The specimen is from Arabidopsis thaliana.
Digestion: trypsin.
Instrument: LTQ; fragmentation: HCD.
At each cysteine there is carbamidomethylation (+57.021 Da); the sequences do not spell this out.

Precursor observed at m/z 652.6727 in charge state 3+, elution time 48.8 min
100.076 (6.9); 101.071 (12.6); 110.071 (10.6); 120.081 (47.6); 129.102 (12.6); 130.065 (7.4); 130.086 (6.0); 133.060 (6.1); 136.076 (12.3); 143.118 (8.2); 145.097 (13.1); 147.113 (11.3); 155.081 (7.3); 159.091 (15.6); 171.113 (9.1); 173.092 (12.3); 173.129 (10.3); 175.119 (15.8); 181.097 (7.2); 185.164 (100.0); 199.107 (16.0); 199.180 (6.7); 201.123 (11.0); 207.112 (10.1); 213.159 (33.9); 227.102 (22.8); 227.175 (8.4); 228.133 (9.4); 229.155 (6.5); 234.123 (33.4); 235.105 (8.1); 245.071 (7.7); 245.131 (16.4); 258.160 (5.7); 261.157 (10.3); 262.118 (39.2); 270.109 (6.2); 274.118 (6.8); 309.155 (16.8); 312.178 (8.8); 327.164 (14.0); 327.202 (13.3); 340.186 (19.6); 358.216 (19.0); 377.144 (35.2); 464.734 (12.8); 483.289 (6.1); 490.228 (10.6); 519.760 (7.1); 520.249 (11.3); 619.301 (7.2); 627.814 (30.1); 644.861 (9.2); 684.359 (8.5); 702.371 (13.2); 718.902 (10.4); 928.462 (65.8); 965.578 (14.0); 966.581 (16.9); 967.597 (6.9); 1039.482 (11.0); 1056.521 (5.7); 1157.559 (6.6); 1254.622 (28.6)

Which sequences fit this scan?
VINFDLPTQPENYLHR
How sure: firm
Other contenders: n/a

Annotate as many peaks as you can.
mz,ion
175.119,y1 +R
312.178,y2 +H
928.462,y7
464.734,y7++
1056.521,y8 +Q
1157.559,y9 +T
627.814,y10++ +P
684.359,y11++ +L
213.159,b2 +VI
327.202,b3 +N
519.760,y8-H2O++
520.249,y8-NH3++
619.301,y10-NH3++
185.164,a2
171.113,PT-CO internal
181.097,PT-H2O internal
199.107,PT internal
227.102,PE internal
228.133,IN internal
234.123,NF-CO internal
262.118,NF internal
309.155,PTQ-H2O internal
327.164,PTQ internal
377.144,NFD internal
490.228,INFD internal
101.071,imm Q
110.071,imm H
120.081,imm F
136.076,imm Y